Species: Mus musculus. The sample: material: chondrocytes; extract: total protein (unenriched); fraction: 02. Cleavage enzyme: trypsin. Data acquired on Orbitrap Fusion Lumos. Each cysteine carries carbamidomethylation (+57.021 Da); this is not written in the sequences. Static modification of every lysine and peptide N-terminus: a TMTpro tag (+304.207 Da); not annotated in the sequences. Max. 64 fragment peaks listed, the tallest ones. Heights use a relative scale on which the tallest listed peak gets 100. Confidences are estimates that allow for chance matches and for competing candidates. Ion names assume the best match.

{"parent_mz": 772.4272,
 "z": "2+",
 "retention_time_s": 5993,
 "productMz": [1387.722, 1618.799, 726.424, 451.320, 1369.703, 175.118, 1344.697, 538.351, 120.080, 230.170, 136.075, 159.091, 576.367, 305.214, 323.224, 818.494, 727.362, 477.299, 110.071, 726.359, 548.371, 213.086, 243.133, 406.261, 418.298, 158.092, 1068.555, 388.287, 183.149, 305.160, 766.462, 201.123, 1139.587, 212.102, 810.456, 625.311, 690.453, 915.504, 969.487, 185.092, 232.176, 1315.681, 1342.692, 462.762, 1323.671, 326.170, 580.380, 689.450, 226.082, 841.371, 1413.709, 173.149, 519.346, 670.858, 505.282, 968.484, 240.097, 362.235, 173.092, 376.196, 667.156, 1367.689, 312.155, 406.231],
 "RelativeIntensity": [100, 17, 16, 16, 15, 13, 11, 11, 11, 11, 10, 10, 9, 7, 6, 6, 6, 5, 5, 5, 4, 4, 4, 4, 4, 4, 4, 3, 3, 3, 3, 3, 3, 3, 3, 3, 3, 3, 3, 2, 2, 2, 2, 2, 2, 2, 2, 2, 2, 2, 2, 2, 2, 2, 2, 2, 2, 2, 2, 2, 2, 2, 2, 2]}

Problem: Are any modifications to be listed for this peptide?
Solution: Modifications to report: none.

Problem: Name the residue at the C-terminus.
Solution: Arginine, written R.

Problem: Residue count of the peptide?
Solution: Length: 11 residues.

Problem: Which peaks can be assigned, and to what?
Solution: 175.118 [y1 +R], 625.311 [y5], 726.359 [y6 +T], 968.484 [y8 +LE], 406.261 [b1 +T], 477.299 [b2 +A], 576.367 [b3 +V], 689.450 [b4 +L], 818.494 [b5 +E], 158.092 [y1-NH3], 305.160 [y2-NH3], 376.196 [y3-NH3], 548.371 [a3], 120.080 [immonium F], 305.214 [whole tag]

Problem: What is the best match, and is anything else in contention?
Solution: TAVLETMTAFR (prob. 99%)

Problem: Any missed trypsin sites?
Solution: Missed cleavages: none.

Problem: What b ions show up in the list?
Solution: b1, b2, b3, b4 and b5.